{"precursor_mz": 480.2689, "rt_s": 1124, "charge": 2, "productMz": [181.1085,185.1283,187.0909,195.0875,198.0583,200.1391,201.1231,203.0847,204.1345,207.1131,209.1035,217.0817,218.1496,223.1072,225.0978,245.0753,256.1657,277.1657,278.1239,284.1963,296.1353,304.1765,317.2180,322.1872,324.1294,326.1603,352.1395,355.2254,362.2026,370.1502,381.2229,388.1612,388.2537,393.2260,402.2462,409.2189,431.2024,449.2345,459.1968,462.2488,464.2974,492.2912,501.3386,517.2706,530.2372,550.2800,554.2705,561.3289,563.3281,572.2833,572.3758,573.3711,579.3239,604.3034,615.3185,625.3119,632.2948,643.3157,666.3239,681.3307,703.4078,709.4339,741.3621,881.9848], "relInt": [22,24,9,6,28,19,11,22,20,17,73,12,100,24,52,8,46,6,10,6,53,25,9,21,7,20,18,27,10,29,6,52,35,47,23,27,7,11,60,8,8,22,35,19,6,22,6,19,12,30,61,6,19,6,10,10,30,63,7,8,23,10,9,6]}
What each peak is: 218.15 [y2]; 643.32 [b6]; 572.38 [y6]; 459.20 [b4]; 296.14 [internal-SHA]; 388.16 [b3]; 393.23 [internal-HAIA]; 256.17 [internal-AIA]; 388.25 [y4]; 501.34 [y5]; 572.28 [b5]; 370.15 [b3-H2O]; 409.22 [internal-SHAI]; 223.11 [a2]; 322.19 [internal-HAI]; 200.14 [y2-H2O]; 201.12 [y2-NH3]; 625.31 [b6-H2O]; 709.43 [y7]; 278.12 [internal-SHA-H2O]; 317.22 [y3]; 431.20 [a4]; 284.20 [internal-IAV]; 554.27 [b5-H2O]
Shortlist: {"YSHAIAVAK": "99%"}
Modified residues: none
Calculated monoisotopic mass: 958.5236 Da
Error: -0.4 ppm
Explained intensity: 53%
Bonds covered: 6 of 8
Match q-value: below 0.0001
From protein: Clathrin heavy chain (LMXM_36_1630, E9AST4)
Species: Leishmania mexicana
Measured neutral mass: 958.523 Da

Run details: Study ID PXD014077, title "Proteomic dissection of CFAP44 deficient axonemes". Sample source (organism): Leishmania mexicana MHOM/GT/2001/U1103. Sample conditions: strain: MHOM/GT/2001/U1103 Cas9 T7; material: flagellar skeletons (axonemes) of promastigotes; genotype: parental (Cas9 T7); extract: detergent- and salt-insoluble flagellar skeleton fraction. Proteins were cut into peptides with trypsin. Instrument and fragmentation method: Q Exactive, HCD.